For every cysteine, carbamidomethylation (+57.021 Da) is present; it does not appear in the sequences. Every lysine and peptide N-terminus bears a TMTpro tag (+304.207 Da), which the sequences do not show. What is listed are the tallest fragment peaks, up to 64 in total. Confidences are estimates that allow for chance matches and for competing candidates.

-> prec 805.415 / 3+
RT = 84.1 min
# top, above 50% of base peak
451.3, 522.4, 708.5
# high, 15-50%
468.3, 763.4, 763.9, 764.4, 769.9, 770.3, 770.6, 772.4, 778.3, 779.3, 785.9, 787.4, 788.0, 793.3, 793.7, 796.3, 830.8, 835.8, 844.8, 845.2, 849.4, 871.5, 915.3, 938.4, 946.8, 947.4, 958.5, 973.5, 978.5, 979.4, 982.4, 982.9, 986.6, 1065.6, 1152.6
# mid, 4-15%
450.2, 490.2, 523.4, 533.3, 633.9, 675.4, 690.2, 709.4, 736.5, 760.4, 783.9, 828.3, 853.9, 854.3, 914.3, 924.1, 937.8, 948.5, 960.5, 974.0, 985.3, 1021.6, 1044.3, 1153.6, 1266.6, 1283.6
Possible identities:
1. YGPNLESSGGW[Trp->Kynurenin]SYWAK: 0.90
Modifications: oxidation to kynurenine on W11; Calculated monoisotopic mass: 2413.2200 Da; Bonds covered: 12 of 15; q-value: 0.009; Observed mass: 2413.223 Da; Residues the ladder does not order: G2-N4
Peak labels: 451.3 is y1, 468.3 is b1, 522.4 is y2, 523.4 is y2 iso1, 633.9 is b10^2, 675.4 is y9^2, 708.5 is y3, 709.4 is y3 iso1, 736.5 is b4, 763.4 is b12-18^2, 772.4 is b12^2, 783.9 is y11^2, 849.4 is b5, 853.9 is b13^2, 871.5 is y4, 946.8 is b14^2, 958.5 is y5, 960.5 is b6-18, 974.0 is y15^2, 978.5 is b6, 979.4 is b6 iso1, 982.4 is b15^2, 1065.6 is b7, 1152.6 is b8, 1153.6 is b8 iso1, 1266.6 is b10

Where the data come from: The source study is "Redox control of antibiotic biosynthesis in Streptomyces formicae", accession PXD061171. Sample organism: Streptomyces formicae. Recorded for this sample: material: whole-cell biomass; medium: SFM agar; time: 5 days growth. Cleavage enzyme: trypsin. The mass spectrometer used was Orbitrap Eclipse, with CID as the fragmentation method. The fragment scans are low resolution (about ±0.5 m/z).